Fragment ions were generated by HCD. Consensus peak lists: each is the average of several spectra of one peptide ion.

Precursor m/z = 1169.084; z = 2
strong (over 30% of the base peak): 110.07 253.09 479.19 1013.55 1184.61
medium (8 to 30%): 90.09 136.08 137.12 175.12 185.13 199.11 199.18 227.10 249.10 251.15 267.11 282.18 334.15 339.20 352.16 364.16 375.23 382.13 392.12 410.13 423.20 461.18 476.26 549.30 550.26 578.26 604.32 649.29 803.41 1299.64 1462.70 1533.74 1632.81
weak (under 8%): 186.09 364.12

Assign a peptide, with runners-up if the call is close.
LLPEHDVAYDGNPLAQQHGPR(+10.01)
Probability correct: 99%

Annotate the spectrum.
mz,ion
110.07,imm(H)
136.08,imm(Y)
185.13,y1
199.11,internal PE-28
199.18,a2
227.10,internal PE
249.10,internal EH-18
253.09,internal HD
267.11,internal EH
282.18,y2
339.20,y3
352.16,internal HDV
364.12,internal EHD-18
364.16,internal PEH
382.13,internal EHD
423.20,internal HDVA
476.26,y4
479.19,internal PEHD
578.26,internal PEHDV
604.32,y5
649.29,internal PEHDVA
803.41,y7
1013.55,y9
1184.61,y11
1299.64,y12
1462.70,y13
1533.74,y14
1632.81,y15